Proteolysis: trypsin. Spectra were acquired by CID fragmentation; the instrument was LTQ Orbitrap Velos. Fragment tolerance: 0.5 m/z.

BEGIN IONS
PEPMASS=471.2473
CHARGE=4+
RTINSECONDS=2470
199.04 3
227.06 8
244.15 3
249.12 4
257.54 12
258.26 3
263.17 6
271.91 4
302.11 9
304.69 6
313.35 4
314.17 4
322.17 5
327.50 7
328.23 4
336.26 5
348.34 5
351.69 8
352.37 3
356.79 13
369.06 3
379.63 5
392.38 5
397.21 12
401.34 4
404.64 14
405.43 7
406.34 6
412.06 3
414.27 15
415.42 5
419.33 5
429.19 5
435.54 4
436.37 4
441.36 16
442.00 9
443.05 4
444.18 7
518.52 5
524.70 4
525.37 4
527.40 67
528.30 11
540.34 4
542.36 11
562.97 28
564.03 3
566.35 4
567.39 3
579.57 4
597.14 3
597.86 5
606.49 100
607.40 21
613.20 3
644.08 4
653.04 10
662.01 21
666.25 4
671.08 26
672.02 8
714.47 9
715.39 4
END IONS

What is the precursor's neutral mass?
A neutral mass of 1880.960 Da follows from (m/z − 1.00728) × 4.

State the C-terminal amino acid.
K = lysine.

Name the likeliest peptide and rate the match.
GKDQLESALIDHNGEKK
Confidence: secure, 99%

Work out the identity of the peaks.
[(356.79, "y6++"), (414.27, "y7++ +D"), (527.40, "y9++ +LI"), (562.97, "y10++ +A"), (606.49, "y11++ +S"), (671.08, "y12++ +E"), (429.19, "b4+"), (542.36, "b5+ +L"), (662.01, "y12-H2O++")]

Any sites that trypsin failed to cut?
Yes, 2; the enzyme did not cut after K2 and K16.

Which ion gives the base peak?
m/z 606.49 represents y11++, namely the last 11 residues (SALIDHNGEKK), charge 2+.